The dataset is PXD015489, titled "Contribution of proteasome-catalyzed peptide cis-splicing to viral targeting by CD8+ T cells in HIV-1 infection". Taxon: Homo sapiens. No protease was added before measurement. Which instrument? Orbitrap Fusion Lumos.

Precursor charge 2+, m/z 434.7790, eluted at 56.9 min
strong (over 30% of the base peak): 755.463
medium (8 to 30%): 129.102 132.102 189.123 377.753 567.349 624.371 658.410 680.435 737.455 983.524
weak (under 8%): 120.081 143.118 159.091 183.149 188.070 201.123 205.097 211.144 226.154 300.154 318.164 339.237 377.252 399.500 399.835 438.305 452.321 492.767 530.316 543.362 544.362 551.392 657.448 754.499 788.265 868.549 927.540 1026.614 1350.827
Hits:
1. LPKLVEGL, confident
Chemical formula: C41H73N9O11 | Precursor error: +0.6 ppm | Intensity explained: 67% | Bond coverage: 7 of 7 | Protein: Elongation factor 2 (EEF2, P13639) | Residues: 517-524 | Measured neutral mass: 867.543 Da | Residues the ladder does not order: none
Identified fragments: [(132.102, "y1"), (183.149, "a2"), (189.123, "y2"), (211.144, "b2"), (226.154, "int(PK)"), (300.154, "y3-H2O"), (318.164, "y3"), (339.237, "b3"), (438.305, "int(PKLV)"), (452.321, "b4"), (530.316, "y5"), (551.392, "b5"), (567.349, "int(PKLVE)"), (624.371, "int(PKLVEG)"), (658.410, "y6"), (680.435, "b6"), (737.455, "b7"), (755.463, "y7"), (868.549, "p")]